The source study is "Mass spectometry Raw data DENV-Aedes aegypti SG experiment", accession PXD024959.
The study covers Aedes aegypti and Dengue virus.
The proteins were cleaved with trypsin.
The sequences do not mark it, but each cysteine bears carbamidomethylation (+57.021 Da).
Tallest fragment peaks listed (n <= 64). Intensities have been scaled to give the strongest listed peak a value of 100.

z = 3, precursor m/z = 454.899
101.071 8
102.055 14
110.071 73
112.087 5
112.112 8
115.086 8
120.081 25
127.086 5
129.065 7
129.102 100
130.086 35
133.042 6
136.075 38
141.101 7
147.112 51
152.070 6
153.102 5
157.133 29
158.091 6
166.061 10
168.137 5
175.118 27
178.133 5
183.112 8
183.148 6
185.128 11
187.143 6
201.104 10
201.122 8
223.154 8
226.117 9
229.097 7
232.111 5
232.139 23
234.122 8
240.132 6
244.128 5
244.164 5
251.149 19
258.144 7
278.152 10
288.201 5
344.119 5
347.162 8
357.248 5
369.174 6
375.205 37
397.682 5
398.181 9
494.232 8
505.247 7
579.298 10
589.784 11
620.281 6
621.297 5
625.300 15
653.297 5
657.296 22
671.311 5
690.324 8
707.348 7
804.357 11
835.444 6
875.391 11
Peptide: IAGGNDKQGFPMK, almost certain, 99%
Chemical formula: C59H95N17O18S; Theoretical neutral mass: 1361.6762 Da; Bond coverage: 8 of 12; Neutral mass: 1361.675 Da
Assigned peaks: 147.112 = y1, 278.152 = y2, 375.205 = y3, 579.298 = y5, 707.348 = y6, 835.444 = y7, 589.784 = y11^2+, 625.300 = y12^2+, 185.128 = b2, 129.102 = y1-H2O, 130.086 = y1-NH3, 505.247 = y4-NH3, 690.324 = y6-NH3, 157.133 = a2, 344.119 = int(GGND), 101.071 = Q immonium, 120.081 = F immonium